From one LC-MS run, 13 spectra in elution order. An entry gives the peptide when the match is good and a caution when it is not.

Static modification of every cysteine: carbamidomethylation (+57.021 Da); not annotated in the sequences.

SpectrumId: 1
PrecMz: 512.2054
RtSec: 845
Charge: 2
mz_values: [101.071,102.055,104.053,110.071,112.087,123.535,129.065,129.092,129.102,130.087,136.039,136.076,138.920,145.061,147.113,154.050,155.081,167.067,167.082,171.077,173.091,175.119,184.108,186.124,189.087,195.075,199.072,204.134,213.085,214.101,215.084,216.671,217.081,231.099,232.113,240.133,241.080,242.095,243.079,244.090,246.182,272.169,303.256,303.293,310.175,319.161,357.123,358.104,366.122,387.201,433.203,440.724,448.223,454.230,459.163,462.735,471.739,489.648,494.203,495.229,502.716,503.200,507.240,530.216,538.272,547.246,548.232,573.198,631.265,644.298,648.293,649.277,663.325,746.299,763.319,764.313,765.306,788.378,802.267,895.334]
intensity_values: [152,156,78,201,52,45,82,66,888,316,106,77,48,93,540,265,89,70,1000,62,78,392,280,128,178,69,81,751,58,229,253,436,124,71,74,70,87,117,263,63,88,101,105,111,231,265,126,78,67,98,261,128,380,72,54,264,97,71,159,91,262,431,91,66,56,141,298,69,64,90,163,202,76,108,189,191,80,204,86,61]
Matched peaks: 147.113 (y(1) +K), 204.134 (y(2) +G), 319.161 (y(3) +D), 433.203 (y(4) +N), 548.232 (y(5) +N(+0.98)), 649.277 (y(6) +T), 764.313 (y(7) +D), 129.102 (y(1)-H2O), 130.087 (y(1)-NH3), 186.124 (y(2)-H2O), 530.216 (y(5)-H2O), 631.265 (y(6)-H2O), 746.299 (y(7)-H2O), 242.095 (b(2)-H2O), 243.079 (b(2)-NH3), 357.123 (b(3)-H2O), 358.104 (b(3)-NH3), 573.198 (b(5)-H2O), 802.267 (b(7)-H2O), 101.071 (a(1)), 232.113 (a(2)), 503.200 (precursor-H2O(2+)), 104.053 (imm M)
Match: QMDTN(+0.98)NDGK
Probability correct: 90%
Lower-ranked matches: QMDTNN(+0.98)DGK - 5%
The peaks do not settle the modification site.
Formula: C38H62N12O19S
Matched intensity: 40%
Bonds covered: 7 of 8

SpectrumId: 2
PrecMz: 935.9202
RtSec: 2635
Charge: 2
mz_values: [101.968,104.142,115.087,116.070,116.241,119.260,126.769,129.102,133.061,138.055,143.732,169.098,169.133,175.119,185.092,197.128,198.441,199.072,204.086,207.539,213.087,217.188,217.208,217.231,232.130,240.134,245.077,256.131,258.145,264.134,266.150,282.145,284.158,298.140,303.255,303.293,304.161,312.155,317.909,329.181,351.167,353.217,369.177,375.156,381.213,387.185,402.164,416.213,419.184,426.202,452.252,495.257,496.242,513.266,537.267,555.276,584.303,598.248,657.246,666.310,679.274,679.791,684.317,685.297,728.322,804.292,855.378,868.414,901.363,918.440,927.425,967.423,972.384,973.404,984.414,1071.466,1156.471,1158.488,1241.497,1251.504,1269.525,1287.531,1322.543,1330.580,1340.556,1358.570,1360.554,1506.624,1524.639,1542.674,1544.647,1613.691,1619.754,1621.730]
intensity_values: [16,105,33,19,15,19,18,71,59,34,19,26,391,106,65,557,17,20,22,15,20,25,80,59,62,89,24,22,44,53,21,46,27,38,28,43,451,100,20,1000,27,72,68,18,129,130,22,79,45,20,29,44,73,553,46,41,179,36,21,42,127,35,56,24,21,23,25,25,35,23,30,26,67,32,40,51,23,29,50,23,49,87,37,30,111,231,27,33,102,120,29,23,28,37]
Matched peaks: 133.061 (y(1) +N), 232.130 (y(2) +V), 329.181 (y(3) +P), 416.213 (y(4) +S), 513.266 (y(5) +P), 584.303 (y(6) +A), 1613.691 (y(16)), 258.145 (b(2) +EK), 387.185 (b(3) +E), 555.276 (b(5) +PA), 684.317 (b(6) +E), 855.378 (b(8) +GN), 984.414 (b(9) +E), 1071.466 (b(10) +S), 1158.488 (b(11) +S), 1287.531 (b(12) +E), 1358.570 (b(13) +A), 679.791 (b(13)(2+)), 728.322 (b(14)(2+) +P), 312.155 (y(3)-NH3), 495.257 (y(5)-H2O), 496.242 (y(5)-NH3), 240.134 (b(2)-H2O), 369.177 (b(3)-H2O), 537.267 (b(5)-H2O), 666.310 (b(6)-H2O), 1269.525 (b(12)-H2O), 1340.556 (b(13)-H2O), 1524.639 (b(15)-H2O), 1330.580 (a(13)), 169.098 (PA internal), 169.133 (PV-CO internal), 185.092 (PS internal), 197.128 (PV internal), 256.131 (APS internal), 264.134 (PSP-H2O internal), 266.150 (SPV-H2O internal), 282.145 (PSP internal), 284.158 (SPV internal), 298.140 (EPA internal), 381.213 (PSPV internal), 598.248 (PAEGNE internal)
Match: EKEPAEGNESSEAPSPVN
Probability correct: 99%
Formula: C76H119N21O34
Matched intensity: 68%
Bonds covered: 14 of 17

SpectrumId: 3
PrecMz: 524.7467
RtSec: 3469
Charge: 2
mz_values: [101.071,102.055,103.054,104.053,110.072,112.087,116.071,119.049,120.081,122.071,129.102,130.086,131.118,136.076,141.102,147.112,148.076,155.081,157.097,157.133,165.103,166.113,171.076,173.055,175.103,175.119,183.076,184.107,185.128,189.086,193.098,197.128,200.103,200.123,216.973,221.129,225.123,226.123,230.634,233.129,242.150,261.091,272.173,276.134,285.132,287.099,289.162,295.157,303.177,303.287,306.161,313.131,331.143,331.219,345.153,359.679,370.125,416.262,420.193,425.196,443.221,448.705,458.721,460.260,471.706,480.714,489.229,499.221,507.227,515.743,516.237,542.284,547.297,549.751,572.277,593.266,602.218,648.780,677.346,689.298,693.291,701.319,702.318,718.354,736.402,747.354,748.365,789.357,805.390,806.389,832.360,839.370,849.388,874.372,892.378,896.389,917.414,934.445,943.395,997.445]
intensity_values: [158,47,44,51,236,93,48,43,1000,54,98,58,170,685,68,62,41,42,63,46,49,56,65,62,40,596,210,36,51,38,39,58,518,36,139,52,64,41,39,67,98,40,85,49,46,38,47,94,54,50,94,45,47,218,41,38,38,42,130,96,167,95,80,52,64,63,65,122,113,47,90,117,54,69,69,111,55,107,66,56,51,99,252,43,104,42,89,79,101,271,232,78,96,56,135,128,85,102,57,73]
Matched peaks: 175.119 (y(1) +R), 331.219 (y(2) +R), 460.260 (y(3) +E), 295.157 (y(4)(2+) +E), 718.354 (y(5) +E), 359.679 (y(5)(2+)), 849.388 (y(6) +M), 425.196 (y(6)(2+)), 489.229 (y(7)(2+) +Q), 200.103 (b(2) +AQ), 331.143 (b(3) +M), 874.372 (b(7)), 572.277 (y(4)-NH3), 701.319 (y(5)-NH3), 832.360 (y(6)-NH3), 480.714 (y(7)-NH3(2+)), 183.076 (b(2)-NH3), 313.131 (b(3)-H2O), 515.743 (precursor-H2O(2+)), 516.237 (precursor-NH3(2+)), 101.071 (imm Q), 102.055 (imm E), 104.053 (imm M), 112.087 (imm R-NH3)
Match: AQMEEERR
Probability correct: 99%
Formula: C40H69N15O16S
Matched intensity: 29%
Bonds covered: 7 of 7

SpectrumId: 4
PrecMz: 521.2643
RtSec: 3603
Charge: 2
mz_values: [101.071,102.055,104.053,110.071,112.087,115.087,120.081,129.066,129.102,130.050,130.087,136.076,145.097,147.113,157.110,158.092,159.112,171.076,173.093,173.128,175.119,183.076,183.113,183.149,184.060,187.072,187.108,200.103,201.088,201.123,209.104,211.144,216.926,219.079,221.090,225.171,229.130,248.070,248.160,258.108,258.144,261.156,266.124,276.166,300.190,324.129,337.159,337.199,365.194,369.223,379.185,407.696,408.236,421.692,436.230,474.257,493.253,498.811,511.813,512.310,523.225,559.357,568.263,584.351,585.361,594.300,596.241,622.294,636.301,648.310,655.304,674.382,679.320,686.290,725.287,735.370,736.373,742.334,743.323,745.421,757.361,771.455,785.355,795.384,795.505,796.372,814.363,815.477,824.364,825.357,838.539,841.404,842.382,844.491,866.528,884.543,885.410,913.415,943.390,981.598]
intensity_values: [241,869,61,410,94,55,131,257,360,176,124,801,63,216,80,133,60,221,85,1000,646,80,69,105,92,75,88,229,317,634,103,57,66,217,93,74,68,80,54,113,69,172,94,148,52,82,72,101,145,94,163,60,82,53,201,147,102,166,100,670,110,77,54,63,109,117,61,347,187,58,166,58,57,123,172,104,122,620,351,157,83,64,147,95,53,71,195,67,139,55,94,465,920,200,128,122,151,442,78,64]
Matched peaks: 173.093 (y(2) +GP), 568.263 (y(7)), 655.304 (y(8) +S), 742.334 (y(9) +S), 841.404 (y(10) +V), 201.123 (b(2) +TV), 300.190 (b(3) +V), 474.257 (b(5) +SS), 183.113 (b(2)-H2O), 173.128 (a(2))
Match: TVVSSPGPGSGP
Probability correct: 45%

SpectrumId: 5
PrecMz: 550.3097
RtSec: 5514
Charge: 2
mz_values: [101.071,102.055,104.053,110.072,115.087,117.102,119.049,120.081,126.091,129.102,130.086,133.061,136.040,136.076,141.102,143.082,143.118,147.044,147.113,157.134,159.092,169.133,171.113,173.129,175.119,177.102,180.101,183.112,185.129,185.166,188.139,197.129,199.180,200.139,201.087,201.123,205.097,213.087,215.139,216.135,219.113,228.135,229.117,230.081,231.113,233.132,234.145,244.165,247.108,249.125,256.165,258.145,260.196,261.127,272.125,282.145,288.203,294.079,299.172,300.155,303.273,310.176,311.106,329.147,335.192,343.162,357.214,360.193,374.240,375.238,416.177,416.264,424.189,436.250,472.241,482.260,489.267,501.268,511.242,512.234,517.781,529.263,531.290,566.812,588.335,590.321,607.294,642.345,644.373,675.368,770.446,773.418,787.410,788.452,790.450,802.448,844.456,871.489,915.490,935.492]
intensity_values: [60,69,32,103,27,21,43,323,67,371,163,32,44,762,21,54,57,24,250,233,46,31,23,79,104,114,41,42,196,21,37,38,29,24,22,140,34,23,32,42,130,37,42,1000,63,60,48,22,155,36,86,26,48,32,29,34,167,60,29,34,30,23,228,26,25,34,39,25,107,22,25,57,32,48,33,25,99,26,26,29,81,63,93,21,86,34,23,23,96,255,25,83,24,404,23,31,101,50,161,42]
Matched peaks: 175.119 (y(1) +R), 288.203 (y(2) +L), 416.264 (y(3) +Q), 531.290 (y(4) +N(+0.98)), 644.373 (y(5) +L), 773.418 (y(6) +E), 844.456 (y(7) +A), 915.490 (y(8) +A), 185.129 (b(2) +AL), 256.165 (b(3) +A), 157.134 (a(2)), 101.071 (imm Q), 102.055 (imm E)
Match: ALAAELN(+0.98)QLR
Probability correct: 98%
Formula: C47H82N14O16
Matched intensity: 17%
Bonds covered: 8 of 9

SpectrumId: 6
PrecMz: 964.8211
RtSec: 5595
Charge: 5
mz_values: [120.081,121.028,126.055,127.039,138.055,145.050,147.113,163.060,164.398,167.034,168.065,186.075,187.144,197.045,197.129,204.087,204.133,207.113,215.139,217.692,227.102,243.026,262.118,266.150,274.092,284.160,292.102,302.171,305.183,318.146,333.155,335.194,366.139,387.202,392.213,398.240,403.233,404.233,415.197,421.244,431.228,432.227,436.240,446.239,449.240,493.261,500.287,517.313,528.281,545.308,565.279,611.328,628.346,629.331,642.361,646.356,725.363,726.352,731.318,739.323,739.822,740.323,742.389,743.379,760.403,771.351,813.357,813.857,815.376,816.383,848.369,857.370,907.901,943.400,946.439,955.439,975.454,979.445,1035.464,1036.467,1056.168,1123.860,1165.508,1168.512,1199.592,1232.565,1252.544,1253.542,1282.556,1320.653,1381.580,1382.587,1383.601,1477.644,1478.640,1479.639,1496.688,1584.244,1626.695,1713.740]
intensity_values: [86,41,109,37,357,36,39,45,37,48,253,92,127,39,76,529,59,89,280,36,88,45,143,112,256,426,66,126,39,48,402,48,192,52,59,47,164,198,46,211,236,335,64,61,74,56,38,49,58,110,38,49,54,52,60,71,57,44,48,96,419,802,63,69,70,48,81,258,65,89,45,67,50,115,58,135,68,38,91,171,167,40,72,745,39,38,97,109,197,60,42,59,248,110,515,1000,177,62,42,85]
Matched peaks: none made
Match: not identified

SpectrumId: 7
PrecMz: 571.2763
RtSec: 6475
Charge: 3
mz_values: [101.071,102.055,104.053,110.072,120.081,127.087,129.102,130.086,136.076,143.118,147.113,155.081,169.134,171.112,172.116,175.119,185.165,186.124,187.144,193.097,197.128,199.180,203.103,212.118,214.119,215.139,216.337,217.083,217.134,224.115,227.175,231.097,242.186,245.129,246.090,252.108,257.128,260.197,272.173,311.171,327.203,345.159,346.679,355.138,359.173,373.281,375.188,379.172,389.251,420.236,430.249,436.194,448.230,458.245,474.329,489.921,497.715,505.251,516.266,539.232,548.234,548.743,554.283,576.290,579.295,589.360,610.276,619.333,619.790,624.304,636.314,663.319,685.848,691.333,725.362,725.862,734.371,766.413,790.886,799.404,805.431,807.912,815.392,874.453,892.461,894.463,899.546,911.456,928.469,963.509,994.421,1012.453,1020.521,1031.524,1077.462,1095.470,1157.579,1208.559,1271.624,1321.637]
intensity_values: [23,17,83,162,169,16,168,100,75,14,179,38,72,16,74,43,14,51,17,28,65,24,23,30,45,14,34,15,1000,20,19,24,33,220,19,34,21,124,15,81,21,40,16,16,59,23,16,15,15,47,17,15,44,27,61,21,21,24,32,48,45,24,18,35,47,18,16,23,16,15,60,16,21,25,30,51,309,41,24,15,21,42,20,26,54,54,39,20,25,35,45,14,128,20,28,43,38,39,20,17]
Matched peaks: 175.119 (y(1) +R), 389.251 (y(3) +LT), 619.333 (y(5) +TE), 766.413 (y(6) +F), 894.463 (y(7) +Q), 1031.524 (y(8) +H), 516.266 (y(8)(2+)), 624.304 (y(10)(2+) +TD), 790.886 (y(13)(2+) +LGY), 245.129 (b(2) +ML), 186.124 (y(3)-H2O(2+)), 375.188 (y(6)-NH3(2+)), 217.134 (a(2)), 101.071 (imm Q), 102.055 (imm E), 104.053 (imm M), 110.072 (imm H), 120.081 (imm F), 136.076 (imm Y)
Match: MLGYTDHQFTELTR
Probability correct: 95%
Formula: C75H114N20O24S
Matched intensity: 39%
Bonds covered: 9 of 13

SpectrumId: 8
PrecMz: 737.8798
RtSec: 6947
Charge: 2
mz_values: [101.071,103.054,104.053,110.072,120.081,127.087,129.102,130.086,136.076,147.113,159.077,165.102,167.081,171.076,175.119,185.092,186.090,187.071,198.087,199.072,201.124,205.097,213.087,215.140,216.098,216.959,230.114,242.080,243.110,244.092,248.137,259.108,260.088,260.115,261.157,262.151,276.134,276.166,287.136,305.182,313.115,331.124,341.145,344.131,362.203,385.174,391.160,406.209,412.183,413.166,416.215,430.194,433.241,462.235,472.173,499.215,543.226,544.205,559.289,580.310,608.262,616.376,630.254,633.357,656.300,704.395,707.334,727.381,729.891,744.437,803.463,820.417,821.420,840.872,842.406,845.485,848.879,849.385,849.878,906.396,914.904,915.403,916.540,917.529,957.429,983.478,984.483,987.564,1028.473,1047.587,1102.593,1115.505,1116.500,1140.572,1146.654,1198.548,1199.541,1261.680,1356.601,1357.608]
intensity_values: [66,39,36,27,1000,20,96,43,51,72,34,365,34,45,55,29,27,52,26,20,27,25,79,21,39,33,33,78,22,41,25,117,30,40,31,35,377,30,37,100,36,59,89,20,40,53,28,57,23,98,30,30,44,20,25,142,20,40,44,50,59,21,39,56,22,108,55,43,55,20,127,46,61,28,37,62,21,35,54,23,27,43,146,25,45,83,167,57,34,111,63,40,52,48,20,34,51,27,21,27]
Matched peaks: none made
Match: no peptide assigned

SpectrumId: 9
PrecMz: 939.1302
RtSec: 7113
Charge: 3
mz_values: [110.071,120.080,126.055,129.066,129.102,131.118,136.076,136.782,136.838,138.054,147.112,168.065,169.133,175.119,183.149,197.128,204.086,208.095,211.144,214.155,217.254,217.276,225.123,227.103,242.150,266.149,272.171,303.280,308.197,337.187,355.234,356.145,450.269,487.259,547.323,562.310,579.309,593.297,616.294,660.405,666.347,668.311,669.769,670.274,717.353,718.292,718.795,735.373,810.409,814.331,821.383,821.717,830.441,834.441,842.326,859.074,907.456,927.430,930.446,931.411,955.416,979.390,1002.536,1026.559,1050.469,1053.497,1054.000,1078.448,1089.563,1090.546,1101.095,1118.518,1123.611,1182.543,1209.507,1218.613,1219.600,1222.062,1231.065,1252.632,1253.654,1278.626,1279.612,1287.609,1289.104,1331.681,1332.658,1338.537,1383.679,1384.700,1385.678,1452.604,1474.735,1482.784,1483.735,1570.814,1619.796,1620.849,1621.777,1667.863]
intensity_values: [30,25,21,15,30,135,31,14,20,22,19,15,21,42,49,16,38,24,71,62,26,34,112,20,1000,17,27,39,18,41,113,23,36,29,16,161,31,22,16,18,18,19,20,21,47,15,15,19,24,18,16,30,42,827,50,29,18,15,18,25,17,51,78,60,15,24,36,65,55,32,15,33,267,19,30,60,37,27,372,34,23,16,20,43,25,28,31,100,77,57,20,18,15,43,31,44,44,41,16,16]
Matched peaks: 175.119 (y(1) +R), 272.171 (y(2) +P), 487.259 (y(4) +QS), 616.294 (y(5) +E), 717.353 (y(6) +T), 830.441 (y(7) +I), 1026.559 (y(9) +PV), 1123.611 (y(10) +P), 562.310 (y(10)(2+)), 1252.632 (y(11) +E), 1383.679 (y(12) +M), 1482.784 (y(13) +V), 1619.796 (y(14) +H), 810.409 (y(14)(2+)), 907.456 (y(16)(2+) +GH), 1053.497 (y(18)(2+) +YE), 1182.543 (y(20)(2+) +EE), 1231.065 (y(21)(2+) +P), 1287.609 (y(22)(2+) +I), 242.150 (b(2) +IQ), 355.234 (b(3) +I), 1222.062 (y(21)-H2O(2+)), 1278.626 (y(22)-H2O(2+)), 225.123 (b(2)-NH3), 214.155 (a(2)), 169.133 (PV-CO internal), 183.149 (IP-CO internal), 197.128 (PV internal), 211.144 (IP internal), 227.103 (PE internal), 356.145 (PEE internal), 110.071 (imm H), 136.076 (imm Y), 1054.000 (y(18)(2+) iso1)
Match: IQIPEEYEGHHVMEPPVITEQSPR
Probability correct: 99%
Formula: C124H191N33O40S
Matched intensity: 52%
Bonds covered: 17 of 23

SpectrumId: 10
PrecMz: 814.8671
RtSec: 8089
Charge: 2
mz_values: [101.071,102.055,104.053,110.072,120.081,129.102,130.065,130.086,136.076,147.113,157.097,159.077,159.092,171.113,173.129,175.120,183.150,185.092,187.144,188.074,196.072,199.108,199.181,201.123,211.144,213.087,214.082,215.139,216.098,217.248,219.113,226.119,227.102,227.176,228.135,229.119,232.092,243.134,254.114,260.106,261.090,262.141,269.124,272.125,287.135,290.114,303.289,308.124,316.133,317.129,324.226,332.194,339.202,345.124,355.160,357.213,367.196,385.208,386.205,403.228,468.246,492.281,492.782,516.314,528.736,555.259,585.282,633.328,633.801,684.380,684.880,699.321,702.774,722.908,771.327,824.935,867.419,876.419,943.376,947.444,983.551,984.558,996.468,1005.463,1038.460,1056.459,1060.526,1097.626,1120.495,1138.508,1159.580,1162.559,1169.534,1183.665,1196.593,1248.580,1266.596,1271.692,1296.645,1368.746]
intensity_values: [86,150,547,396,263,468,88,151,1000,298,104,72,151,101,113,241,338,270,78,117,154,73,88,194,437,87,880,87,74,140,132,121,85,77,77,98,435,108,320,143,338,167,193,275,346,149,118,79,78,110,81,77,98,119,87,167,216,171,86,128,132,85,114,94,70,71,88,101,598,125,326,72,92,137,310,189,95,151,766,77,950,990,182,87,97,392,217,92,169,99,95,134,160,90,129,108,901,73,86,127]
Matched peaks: 147.113 (y(1) +K), 262.141 (y(2) +D), 771.327 (y(6)), 943.376 (y(8) +GD), 1056.459 (y(9) +I), 528.736 (y(9)(2+)), 1169.534 (y(10) +L), 585.282 (y(10)(2+)), 1266.596 (y(11) +P), 633.801 (y(11)(2+)), 699.321 (y(12)(2+) +M), 232.092 (b(3) +GSS), 129.102 (y(1)-H2O), 130.086 (y(1)-NH3), 1038.460 (y(9)-H2O), 1248.580 (y(11)-H2O), 214.082 (b(3)-H2O), 345.124 (b(4)-H2O), 555.259 (b(6)-H2O), 316.133 (SMP internal), 324.226 (PLI internal), 101.071 (imm Q), 102.055 (imm E), 104.053 (imm M), 110.072 (imm H)
Match: GSSMPLIGDHQDEDK
Probability correct: 99%
Formula: C66H105N19O27S
Matched intensity: 36%
Bonds covered: 8 of 14

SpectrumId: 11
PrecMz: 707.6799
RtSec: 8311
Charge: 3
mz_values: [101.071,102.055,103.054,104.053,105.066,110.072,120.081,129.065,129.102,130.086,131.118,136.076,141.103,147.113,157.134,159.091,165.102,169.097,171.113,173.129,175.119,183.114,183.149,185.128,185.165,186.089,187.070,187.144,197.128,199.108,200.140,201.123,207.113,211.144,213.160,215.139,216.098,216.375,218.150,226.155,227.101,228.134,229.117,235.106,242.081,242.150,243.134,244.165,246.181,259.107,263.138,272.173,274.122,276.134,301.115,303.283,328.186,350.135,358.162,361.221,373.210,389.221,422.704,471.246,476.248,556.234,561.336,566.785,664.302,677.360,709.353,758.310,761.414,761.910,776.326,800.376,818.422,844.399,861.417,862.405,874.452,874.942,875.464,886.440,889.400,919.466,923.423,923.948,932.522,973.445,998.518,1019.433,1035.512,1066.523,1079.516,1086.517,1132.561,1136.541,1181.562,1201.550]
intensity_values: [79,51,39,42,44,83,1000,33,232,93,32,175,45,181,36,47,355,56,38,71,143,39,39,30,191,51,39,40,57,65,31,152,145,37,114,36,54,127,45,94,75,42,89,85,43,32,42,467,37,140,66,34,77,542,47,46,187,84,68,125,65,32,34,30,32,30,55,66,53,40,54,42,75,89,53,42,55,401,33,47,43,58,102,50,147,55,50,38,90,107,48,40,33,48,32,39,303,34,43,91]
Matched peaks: 147.113 (y(1) +K), 244.165 (y(2) +P), 875.464 (y(7)), 1035.512 (y(8) +C), 1132.561 (y(9) +P), 566.785 (y(9)(2+)), 276.134 (b(2) +FQ), 389.221 (b(3) +I), 476.248 (b(4) +S), 1086.517 (b(10)), 129.102 (y(1)-H2O), 130.086 (y(1)-NH3), 226.155 (y(2)-H2O), 259.107 (b(2)-NH3), 361.221 (a(3)), 301.115 (N(+0.98)GQ internal), 101.071 (imm Q), 110.072 (imm H), 120.081 (imm F)
Match: FQISNN(+0.98)GQVPCHFSFIPK
Probability correct: 65%
Lower-ranked matches: FQISNNGQ(+0.98)VPCHFSFIPK - 15%; FQISN(+0.98)NGQVPCHFSFIPK - 10%
The peaks do not settle the modification site.

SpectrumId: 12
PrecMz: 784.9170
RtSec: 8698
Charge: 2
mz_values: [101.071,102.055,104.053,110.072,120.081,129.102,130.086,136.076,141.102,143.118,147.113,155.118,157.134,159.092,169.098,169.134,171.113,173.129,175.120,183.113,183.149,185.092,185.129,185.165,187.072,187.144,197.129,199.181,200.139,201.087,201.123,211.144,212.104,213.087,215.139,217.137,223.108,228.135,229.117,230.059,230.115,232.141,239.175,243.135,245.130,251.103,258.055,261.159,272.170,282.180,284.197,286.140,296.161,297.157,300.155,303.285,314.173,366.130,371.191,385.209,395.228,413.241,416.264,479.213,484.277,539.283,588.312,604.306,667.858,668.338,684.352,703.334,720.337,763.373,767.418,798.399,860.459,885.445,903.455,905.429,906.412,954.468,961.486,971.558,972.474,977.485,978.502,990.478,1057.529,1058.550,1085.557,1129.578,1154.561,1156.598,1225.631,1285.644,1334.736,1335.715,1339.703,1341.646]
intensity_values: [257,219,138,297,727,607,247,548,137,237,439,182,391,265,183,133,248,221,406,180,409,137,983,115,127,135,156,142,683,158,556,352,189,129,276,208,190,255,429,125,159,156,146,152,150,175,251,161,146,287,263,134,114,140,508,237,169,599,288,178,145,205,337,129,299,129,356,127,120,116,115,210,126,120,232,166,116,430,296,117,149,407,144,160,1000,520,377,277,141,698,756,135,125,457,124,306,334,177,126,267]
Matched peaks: none made
Match: no peptide assigned

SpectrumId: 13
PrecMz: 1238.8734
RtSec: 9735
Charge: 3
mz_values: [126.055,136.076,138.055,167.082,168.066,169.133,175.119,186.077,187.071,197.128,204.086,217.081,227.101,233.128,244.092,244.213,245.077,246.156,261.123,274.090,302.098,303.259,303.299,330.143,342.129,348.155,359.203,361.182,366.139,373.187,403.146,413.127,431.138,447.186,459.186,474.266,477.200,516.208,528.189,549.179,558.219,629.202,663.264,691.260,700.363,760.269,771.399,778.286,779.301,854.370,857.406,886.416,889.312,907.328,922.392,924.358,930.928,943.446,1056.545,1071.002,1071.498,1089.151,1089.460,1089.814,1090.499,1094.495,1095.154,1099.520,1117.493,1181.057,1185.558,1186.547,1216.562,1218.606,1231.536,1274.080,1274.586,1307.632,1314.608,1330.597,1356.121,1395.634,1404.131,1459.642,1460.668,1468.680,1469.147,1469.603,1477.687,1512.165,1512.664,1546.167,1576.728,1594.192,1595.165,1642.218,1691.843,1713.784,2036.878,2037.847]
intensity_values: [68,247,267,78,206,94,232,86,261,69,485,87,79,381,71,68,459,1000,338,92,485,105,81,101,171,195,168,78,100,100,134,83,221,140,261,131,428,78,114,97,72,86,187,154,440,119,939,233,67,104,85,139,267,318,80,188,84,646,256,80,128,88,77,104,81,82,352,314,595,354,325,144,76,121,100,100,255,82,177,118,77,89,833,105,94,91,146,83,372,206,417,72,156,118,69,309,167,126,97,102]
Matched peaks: 175.119 (y(1) +R), 246.156 (y(2) +A), 361.182 (y(3) +D), 474.266 (y(4) +L), 700.363 (y(6) +PE), 771.399 (y(7) +A), 886.416 (y(8) +D), 943.446 (y(9) +G), 1056.545 (y(10) +I), 1185.558 (y(11) +E), 1314.608 (y(12) +E), 1477.687 (y(13) +Y), 1576.728 (y(14) +V), 1713.784 (y(15) +H), 857.406 (y(15)(2+)), 1071.002 (y(19)(2+)), 1099.520 (y(20)(2+) +G), 1181.057 (y(21)(2+) +Y), 1274.080 (y(23)(2+) +AD), 1404.131 (y(25)(2+) +PY), 1468.680 (y(26)(2+) +E), 1512.165 (y(27)(2+) +S), 1642.218 (y(29)(2+) +PY), 187.071 (b(2) +GE), 302.098 (b(3) +D), 431.138 (b(4) +E), 528.189 (b(5) +P), 691.260 (b(6) +Y), 778.286 (b(7) +S), 907.328 (b(8) +E), 1459.642 (y(13)-H2O), 1460.668 (y(13)-NH3), 1090.499 (y(20)-H2O(2+)), 1395.634 (y(25)-NH3(2+)), 413.127 (b(4)-H2O), 760.269 (b(7)-H2O), 889.312 (b(8)-H2O), 403.146 (a(4)), 663.264 (a(6)), 217.081 (SE internal), 227.101 (EP internal), 233.128 (PY-CO internal), 244.092 (GDA internal), 245.077 (ED internal), 261.123 (PY internal), 330.143 (PYS-H2O internal), 342.129 (DEP internal), 348.155 (PYS internal), 447.186 (PYAD internal), 477.200 (EPYS internal), 136.076 (imm Y), 1071.498 (y(19)(2+) iso1), 1274.586 (y(23)(2+) iso1), 1512.664 (y(27)(2+) iso1)
Match: GEDEPYSEPYADYGGLQEHVYEEIGDAPELDAR at M+1
Probability correct: 99%
Formula: C162H229N39O62
Matched intensity: 70%
Bonds covered: 25 of 32

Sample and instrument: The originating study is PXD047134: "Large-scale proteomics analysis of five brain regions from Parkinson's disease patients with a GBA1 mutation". Sample: Homo sapiens. The sample: material: brain tissue; clinical group: idiopathic Parkinson's disease. Proteolytic enzyme: trypsin. Spectra from Q Exactive HF, fragmentation method HCD.